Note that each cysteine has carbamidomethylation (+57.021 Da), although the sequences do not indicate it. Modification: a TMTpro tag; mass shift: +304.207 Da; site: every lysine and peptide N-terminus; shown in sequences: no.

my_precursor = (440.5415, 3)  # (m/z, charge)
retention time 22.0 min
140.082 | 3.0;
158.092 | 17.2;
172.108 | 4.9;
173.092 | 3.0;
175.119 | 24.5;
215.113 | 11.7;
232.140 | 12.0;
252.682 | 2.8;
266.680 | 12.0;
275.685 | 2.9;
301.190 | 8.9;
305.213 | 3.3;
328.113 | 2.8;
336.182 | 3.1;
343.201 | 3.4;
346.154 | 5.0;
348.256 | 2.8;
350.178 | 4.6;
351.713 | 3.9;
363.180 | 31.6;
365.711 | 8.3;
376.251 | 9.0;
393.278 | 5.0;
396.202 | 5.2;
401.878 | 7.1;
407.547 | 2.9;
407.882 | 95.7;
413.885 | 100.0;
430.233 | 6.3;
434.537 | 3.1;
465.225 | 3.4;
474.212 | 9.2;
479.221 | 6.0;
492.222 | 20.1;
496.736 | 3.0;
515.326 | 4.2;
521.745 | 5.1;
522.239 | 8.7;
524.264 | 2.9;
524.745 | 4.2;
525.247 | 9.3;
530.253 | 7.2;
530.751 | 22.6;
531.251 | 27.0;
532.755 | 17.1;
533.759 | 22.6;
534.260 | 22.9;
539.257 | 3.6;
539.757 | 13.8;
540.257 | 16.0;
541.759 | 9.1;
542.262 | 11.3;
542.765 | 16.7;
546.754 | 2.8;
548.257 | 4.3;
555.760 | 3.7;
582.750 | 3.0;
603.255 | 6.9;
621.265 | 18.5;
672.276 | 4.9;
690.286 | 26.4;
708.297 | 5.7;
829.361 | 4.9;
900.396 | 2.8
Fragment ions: 158.092 (y_1-NH3) | 175.119 (y_1) | 215.113 (y_2-NH3) | 232.140 (y_2) | 266.680 (b_2^2+) | 301.190 (b_3-H3PO4^2+) | 305.213 (tag ion) | 346.154 (y_3-NH3) | 348.256 (a_1) | 350.178 (b_3^2+) | 363.180 (y_3) | 365.711 (b_4-H3PO4^2+) | 376.251 (b_1) | 407.882 (precursor-H3PO4^3+) | 430.233 (b_5-H3PO4^2+) | 434.537 (precursor-H2O^3+) | 474.212 (y_4-H2O) | 479.221 (b_5^2+) | 492.222 (y_4) | 515.326 (b_2-NH3) | 524.264 (b_7-H3PO4^2+) | 603.255 (y_5-H2O) | 621.265 (y_5) | 690.286 (y_6-H3PO4)
Suggested sequence: ARS(ph)EEMGR (confidence 99%)
Calculated mass: 1318.6025 Da
Error: +0.1 ppm
Cleavages seen: 7 of 7
Organism: Homo sapiens

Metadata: The sample was obtained from Homo sapiens. Experimental condition: run type: fraction series; extract: Fe-NTA phosphopeptide enrichment; fraction: 7. Digestion of the proteins employed trypsin. MS2 spectra: HCD, acquired on Orbitrap Ascend.